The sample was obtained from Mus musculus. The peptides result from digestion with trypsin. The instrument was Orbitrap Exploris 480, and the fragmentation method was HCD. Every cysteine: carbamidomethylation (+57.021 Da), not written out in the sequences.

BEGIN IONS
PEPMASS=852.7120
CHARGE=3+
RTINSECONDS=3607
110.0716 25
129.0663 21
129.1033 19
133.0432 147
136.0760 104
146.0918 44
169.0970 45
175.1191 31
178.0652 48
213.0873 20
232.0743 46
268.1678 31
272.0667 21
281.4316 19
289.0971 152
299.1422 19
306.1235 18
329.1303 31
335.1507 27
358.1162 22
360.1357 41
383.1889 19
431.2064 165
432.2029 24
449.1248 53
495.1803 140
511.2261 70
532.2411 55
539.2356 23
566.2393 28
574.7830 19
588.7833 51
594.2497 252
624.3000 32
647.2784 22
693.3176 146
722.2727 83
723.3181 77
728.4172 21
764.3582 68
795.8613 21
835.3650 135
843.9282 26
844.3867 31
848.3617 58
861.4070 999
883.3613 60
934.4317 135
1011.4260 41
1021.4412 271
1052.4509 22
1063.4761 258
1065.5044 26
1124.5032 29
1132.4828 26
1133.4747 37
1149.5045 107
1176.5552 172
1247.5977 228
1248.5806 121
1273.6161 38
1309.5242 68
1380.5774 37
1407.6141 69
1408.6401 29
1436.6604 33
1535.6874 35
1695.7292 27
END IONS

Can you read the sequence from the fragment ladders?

The neutral mass is 2555.114 Da for the 3+ precursor at m/z 852.7120.

Stepping through the y ions from the C-terminus, beginning from water plus a proton (19.018):
y1 175.1191: +156.1013 = R
y2 335.1507: +160.0316 = C(+57.02)
y3 495.1803: +160.0296 = C(+57.02)
y4 594.2497: +99.0694 = V
y5 693.3176: +99.0679 = V
y6 764.3582: +71.0406 = A
y7 861.4070: +97.0488 = P
y8 1021.4412: +160.0342 = C(+57.02)
y9 1149.5045: +128.0633 = Q
y10 1309.5242: +160.0197 = C(+57.02)
y11 1380.5774: +71.0532 = A
Intact peptide (MH+) less the final y ion: 1175.54 = an unread stretch

b ladder, starting at 1.007 for a proton, read from the N-terminus:
b? 722.2727: +721.2654 = an unread stretch
b? 835.3650: +113.0923 = L/I
b? 934.4317: +99.0667 = V
b? 1063.4761: +129.0444 = E
b? 1176.5552: +113.0791 = L/I
b? 1247.5977: +71.0425 = A
b? 1407.6141: +160.0164 = C(+57.02)
b? 1535.6874: +128.0733 = Q
b? 1695.7292: +160.0418 = C(+57.02)

The steps fix [721.2654 Da]LVELACQCPAVVCCR, where a mass stands for residues that they leave open. Read L as L or I.

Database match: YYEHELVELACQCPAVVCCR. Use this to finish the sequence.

Gap 721.2654 -> YYEHE (721.271)
Its calculated mass is 2555.107 Da, and the precursor gives 2555.114.

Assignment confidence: 99%
Fragment annotation:
110.07 immonium H
133.04 immonium C(cam)
136.08 immonium Y
169.10 internal-PA
175.12 y1
232.07 internal-AC
268.17 internal-PAV
289.10 internal-CQ
299.14 a2
329.13 internal-CPA
335.15 y2
360.14 internal-ACQ
431.21 y7 2+
449.12 internal-CQC
495.18 y3
511.23 y8 2+
532.24 b8 2+
588.78 b9 2+
594.25 y4
624.30 b10 2+
693.32 y5
722.27 b5
764.36 y6
835.37 b6
844.39 y7-NH3
848.36 b13 2+
861.41 y7
934.43 b7
1021.44 y8
1063.48 b8
1132.48 y9-NH3
1149.50 y9
1176.56 b9
1247.60 b10
1309.52 y10
1380.58 y11
1407.61 b11
1535.69 b12
1695.73 b13